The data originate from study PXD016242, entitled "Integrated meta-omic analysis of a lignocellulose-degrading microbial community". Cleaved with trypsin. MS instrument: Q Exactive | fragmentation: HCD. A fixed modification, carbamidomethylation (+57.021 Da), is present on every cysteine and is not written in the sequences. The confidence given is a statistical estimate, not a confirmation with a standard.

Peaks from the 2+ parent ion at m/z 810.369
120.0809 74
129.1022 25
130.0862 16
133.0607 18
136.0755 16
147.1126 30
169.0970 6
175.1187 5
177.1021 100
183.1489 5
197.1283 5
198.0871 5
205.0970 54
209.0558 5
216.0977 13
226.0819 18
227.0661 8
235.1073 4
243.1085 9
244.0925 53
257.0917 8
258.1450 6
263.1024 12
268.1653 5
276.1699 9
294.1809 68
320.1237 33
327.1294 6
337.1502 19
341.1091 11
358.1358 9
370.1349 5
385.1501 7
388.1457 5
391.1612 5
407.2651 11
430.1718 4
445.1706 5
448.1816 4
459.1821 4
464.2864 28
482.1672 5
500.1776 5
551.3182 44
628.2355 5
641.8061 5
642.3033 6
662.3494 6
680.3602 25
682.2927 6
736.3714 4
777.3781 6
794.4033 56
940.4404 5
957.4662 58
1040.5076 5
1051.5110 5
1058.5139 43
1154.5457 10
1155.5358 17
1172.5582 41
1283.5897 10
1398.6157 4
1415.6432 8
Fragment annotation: 147.11 y1 | 294.18 y2 | 407.27 y3 | 464.29 y4 | 551.32 y5 | 680.36 y6 | 794.40 y7 | 957.47 y8 | 1058.51 y9 | 1172.56 y10 | 1415.64 y12 | 205.10 b2 | 320.12 b3 | 448.18 b4 | 129.10 y1-18 | 130.09 y1-17 | 276.17 y2-18 | 662.35 y6-18 | 777.38 y7-17 | 940.44 y8-17 | 1040.51 y9-18 | 1154.55 y10-18 | 1155.54 y10-17 | 1283.59 y11-17 | 641.81 y11-18(2+) | 642.30 y11-17(2+) | 1398.62 y12-17 | 430.17 b4-18 | 177.10 a2 | 198.09 internal NT-18 | 216.10 internal NT | 235.11 internal FD-28 | 243.11 internal QN | 244.09 internal DQ | 258.15 internal SGI | 263.10 internal FD | 358.14 internal DQN | 388.15 internal NESG | 391.16 internal FDQ | 459.18 internal DQNT | 120.08 imm(F) | 136.08 imm(Y)
Sequences that fit: {"GFDQNTYNESGIFK": "99%"}
Modified residues: none | Formula: C72H102N18O25 | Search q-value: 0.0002 | From protein: Type II secretion system protein E (Cthe_1107, A3DEG0) | Precursor neutral mass: 1618.723 Da | Residues the ladder does not order: G1-F2